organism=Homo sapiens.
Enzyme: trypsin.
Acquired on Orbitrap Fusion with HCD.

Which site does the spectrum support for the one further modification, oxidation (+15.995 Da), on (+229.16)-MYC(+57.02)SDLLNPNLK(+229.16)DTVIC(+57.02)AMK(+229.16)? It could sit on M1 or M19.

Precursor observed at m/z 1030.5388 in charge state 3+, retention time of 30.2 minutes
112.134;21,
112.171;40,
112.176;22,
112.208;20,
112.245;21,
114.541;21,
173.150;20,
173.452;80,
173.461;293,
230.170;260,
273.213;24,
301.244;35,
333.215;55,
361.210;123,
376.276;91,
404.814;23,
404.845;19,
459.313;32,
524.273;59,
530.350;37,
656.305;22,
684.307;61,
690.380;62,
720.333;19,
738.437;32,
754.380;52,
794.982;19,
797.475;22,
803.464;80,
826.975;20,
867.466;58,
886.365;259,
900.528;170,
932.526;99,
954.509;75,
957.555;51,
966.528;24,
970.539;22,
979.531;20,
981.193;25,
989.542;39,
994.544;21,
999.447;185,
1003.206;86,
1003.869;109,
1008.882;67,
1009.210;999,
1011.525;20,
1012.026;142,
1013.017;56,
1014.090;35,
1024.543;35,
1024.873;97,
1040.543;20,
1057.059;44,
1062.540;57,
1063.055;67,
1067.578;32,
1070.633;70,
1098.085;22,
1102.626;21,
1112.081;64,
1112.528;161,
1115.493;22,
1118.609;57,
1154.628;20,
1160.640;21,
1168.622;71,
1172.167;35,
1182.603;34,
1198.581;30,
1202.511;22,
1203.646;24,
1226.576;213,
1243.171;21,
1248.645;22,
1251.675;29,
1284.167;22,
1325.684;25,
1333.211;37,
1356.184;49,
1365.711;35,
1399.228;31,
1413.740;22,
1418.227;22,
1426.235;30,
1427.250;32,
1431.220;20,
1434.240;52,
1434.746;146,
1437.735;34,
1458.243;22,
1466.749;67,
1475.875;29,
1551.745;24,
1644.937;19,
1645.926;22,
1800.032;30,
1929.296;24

Placement on M19 fits b5 at 886.365, b6 at 999.447 and b8 at 1226.576; placement on M1 does not. Position of the modification: M19. Written out: (+229.16)-MYC(+57.02)SDLLNPNLK(+229.16)DTVIC(+57.02)AM(+15.99)K(+229.16).

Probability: 0.99
What each peak is: 230.170 [whole tag]; 333.215 [a1]; 361.210 [b1]; 376.276 [y1]; 459.313 [y2-CH4SO]; 524.273 [b2]; 530.350 [y3-CH4SO]; 656.305 [a3]; 684.307 [b3]; 690.380 [y4-CH4SO]; 754.380 [y4]; 794.982 [y10-CH4SO^2]; 797.475 [internal-PNLK(+229.16)D]; 803.464 [y5-CH4SO]; 826.975 [y10^2]; 867.466 [y5]; 886.365 [b5]; 900.528 [y12-CH4SO^2]; 932.526 [y12^2]; 954.509 [b12^2]; 966.528 [y6]; 989.542 [y13^2]; 999.447 [b6]; 1009.210 [p-CH4SO^3]; 1012.026 [b13^2]; 1024.543 [p-H2O^3]; 1024.873 [p-NH3^3]; 1062.540 [b14^2]; 1067.578 [y7]; 1070.633 [y15-CH4SO^2]; 1102.626 [y15^2]; 1112.081 [b15^2]; 1112.528 [b7]; 1118.609 [y8-CH4SO]; 1168.622 [b16^2]; 1182.603 [y8]; 1198.581 [a8]; 1203.646 [y17^2]; 1226.576 [b8]; 1248.645 [b17^2]; 1284.167 [b18^2]